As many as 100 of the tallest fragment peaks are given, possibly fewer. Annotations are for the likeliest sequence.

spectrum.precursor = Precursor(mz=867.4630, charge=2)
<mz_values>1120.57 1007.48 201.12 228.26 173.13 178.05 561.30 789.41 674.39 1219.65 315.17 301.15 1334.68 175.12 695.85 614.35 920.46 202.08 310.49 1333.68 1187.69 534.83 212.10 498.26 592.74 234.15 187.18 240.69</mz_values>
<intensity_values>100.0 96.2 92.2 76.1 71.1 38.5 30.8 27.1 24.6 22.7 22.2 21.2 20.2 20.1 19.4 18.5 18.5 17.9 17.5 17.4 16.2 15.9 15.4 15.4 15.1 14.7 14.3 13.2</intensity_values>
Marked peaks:
234.15: y2 +SK
561.30: y5 +NNV
674.39: y6 +I
789.41: y7 +D
920.46: y8 +M
1007.48: y9 +S
1120.57: y10 +I
1219.65: y11 +V
1333.68: y12 +N
201.12: b2 +SL
614.35: b6
498.26: b5-NH3
173.13: a2
202.08: internal SN
301.15: internal SNV
315.17: internal LSN
1334.68: y12 M+1
Proposed peptides:
1) SLLSNVISMDINNVSK - 0.99
Modifications: none | Formula: C73H128N20O26S | Precursor error: +4.9 ppm | Explained intensity: 71% | Cleavages seen: 10 of 15 | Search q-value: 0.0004 | Neutral mass: 1732.911 Da

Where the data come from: Origin (species): Temnothorax nylanderi. Peptides were produced with trypsin as the protease. Instrument: Q Exactive HF; fragmentation: HCD.